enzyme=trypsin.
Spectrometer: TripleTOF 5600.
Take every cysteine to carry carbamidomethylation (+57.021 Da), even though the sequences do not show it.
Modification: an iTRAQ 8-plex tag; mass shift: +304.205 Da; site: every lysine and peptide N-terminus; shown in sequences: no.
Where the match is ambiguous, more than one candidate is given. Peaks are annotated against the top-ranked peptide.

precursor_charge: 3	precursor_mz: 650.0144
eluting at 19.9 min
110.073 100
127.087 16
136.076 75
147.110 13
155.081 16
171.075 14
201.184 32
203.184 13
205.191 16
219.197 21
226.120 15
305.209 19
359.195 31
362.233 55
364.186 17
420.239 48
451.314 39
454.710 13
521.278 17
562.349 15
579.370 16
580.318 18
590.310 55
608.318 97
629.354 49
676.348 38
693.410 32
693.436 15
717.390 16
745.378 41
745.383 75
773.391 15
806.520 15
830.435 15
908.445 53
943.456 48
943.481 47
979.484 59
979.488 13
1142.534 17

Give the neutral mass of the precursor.
First m/z − 1.00728, then × 3: 1947.021 Da.

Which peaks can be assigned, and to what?
* 451.314 = y1 +K
* 579.370 = y2 +Q
* 693.410 = y3 +N
* 420.239 = b1 +D
* 521.278 = b2 +T
* 608.318 = b3 +S
* 745.378 = b4 +H
* 908.445 = b5 +Y
* 979.484 = b6 +A
* 1142.534 = b7 +Y
* 562.349 = y2-NH3
* 590.310 = b3-H2O
* 364.186 = b4-H2O++
* 580.318 = a3
* 110.073 = H immonium
* 136.076 = Y immonium
* 305.209 = tag ion

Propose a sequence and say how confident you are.
DTSHYAYLNQK (0.99)

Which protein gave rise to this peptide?
Unconventional myosin-Ia (MYO1A, A0ABI7Y613), residues 328 to 338.